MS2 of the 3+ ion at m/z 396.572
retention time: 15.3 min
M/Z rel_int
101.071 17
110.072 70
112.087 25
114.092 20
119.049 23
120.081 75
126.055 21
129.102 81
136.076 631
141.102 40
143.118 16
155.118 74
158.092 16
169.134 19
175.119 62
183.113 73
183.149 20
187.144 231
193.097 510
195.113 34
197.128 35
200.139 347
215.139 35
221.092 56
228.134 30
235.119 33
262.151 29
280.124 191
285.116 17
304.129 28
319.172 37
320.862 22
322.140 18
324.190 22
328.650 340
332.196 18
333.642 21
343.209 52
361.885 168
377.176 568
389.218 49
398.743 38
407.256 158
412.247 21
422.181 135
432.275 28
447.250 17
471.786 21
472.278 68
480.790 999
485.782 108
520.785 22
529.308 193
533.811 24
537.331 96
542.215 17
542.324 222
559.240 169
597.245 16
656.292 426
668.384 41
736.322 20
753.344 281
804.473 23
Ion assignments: y1+ +R 175.119, y2+ +S 262.151, y3+ +G 319.172, y5+ +PL 529.308, y6++ +R 343.209, y7++ +K 407.256, y8++ +F 480.790, y8+++ 320.862, y9++ +I 537.331, b2+ +NI 228.134, y1-NH3+ 158.092, y6-NH3+ 668.384, y7-NH3++ 398.743, y8-H2O++ 471.786, y8-NH3++ 472.278, a2+ 200.139, immonium R-NH3 112.087, immonium F 120.081
Peptide call: NIFKRPLGSR (prob. 99%)
Share of listed intensity explained: 32%
Backbone bonds with an ion: 8 of 9
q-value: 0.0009
Protein: Collagen alpha-3(VI) chain (COL6A3, P12111)
Organism: Homo sapiens
Observed mass: 1186.694 Da
Order not shown by the fragments: P6-L7
Likely also present: GYTLPPHC[Carbamidomethyl]SR [z=3] - b2+ 221.092, b3+ 322.140, y3+ 422.181, y4+ 559.240, y5+ 656.292, y6+ 753.344

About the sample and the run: The sample analysed here came from Homo sapiens. Sample details: material: right atrium biopsy; clinical group: mitral valve regurgitation; fraction: 7. Protein digestion was performed with trypsin. The instrument in this experiment was Q Exactive; ions were fragmented by HCD.